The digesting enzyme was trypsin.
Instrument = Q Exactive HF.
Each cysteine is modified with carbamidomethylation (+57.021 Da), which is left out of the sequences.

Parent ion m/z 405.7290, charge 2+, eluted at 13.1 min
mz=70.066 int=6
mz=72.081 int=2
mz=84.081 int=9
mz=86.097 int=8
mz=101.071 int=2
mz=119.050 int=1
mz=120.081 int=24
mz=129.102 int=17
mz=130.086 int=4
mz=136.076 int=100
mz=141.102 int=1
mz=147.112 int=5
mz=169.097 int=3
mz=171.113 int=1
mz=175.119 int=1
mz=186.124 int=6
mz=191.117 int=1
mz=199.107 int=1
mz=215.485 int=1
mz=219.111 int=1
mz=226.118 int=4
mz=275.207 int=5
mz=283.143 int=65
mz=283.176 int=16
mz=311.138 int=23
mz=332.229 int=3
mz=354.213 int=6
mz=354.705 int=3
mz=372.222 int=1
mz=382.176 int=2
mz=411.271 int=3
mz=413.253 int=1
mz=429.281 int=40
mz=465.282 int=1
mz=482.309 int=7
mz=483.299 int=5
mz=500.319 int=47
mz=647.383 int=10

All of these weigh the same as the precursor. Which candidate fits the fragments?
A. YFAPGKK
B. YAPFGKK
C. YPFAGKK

YFAPGKK, listed as A.

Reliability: 99%
Peaks accounted for:
  70.066 immonium P
  84.081 immonium K-NH3
  120.081 immonium F
  129.102 y(1)-H2O
  130.086 y(1)-NH3
  136.076 immonium Y
  141.102 internal AP-CO
  147.112 y(1)
  169.097 internal AP
  186.124 internal GK
  191.117 internal FA-CO
  219.111 internal FA
  226.118 internal APG
  275.207 y(2)
  283.143 a(2)
  283.176 internal PGK
  311.138 b(2)
  332.229 y(3)
  354.213 internal APGK
  382.176 b(3)
  411.271 y(4)-H2O
  429.281 y(4)
  500.319 y(5)
  647.383 y(6)